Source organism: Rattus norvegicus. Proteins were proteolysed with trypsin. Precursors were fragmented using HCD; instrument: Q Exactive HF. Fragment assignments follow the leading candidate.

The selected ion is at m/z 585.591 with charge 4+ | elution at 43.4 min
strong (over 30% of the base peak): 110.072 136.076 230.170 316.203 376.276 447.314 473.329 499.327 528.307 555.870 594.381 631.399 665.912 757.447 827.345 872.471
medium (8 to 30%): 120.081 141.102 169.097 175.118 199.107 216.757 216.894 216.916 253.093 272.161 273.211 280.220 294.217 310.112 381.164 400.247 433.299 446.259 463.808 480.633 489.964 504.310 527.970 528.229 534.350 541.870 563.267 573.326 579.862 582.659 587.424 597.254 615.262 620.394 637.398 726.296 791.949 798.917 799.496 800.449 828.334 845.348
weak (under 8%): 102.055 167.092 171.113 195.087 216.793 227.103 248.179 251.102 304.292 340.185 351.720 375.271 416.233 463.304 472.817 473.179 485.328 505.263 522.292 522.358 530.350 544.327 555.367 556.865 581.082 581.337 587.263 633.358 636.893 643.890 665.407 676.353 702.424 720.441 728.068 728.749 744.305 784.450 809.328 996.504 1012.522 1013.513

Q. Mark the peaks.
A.
102.055: E immonium
110.072: H immonium
120.081: F immonium
136.076: Y immonium
167.092: int. GH-CO
195.087: int. GH
230.170: intact tag
253.093: int. HD
294.217: b1 2+
310.112: int. GHD
340.185: int. PLE
376.276: y1
447.314: y2
463.808: b4 2+
473.179: int. YGHD
489.964: b9 3+
499.327: b5 2+
505.263: y6 2+
528.307: b10 3+
555.870: b6 2+
581.082: p-H2O 4+
581.337: p-NH3 4+
582.659: b11 3+
587.424: b1
594.381: y3
637.398: b7 2+
665.912: b8 2+
757.447: y4
791.949: b10 2+
872.471: y5

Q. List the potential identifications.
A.
1. [TMT6plex]-K[TMT6plex]PLEALYGHDYFAK[TMT6plex], probability 0.99